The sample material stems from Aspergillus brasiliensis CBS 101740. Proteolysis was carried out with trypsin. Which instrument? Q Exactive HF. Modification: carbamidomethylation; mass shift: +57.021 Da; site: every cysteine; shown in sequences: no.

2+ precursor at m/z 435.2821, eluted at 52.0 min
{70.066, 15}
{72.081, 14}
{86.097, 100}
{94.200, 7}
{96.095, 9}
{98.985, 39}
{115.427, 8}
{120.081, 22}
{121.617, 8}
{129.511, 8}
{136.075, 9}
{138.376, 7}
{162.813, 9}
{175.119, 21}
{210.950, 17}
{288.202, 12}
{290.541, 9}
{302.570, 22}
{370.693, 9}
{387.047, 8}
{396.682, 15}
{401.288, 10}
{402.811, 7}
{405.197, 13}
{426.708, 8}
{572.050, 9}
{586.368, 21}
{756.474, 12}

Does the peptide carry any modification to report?
No.

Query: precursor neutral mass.
It is 868.550 Da, since (m/z − 1.00728) × 2 gives that value.

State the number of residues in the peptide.
Length: 8 residues.

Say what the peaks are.
175.119,y1
288.202,y2
401.288,y3
586.368,y5
756.474,y7
86.097,imm(L/I)

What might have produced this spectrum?
LGINALIR (confidence 99%)

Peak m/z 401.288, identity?
The peak at m/z 401.288 is the ion y3, which here means the last 3 residues (LIR), charge 1+.

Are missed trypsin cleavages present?
None were missed.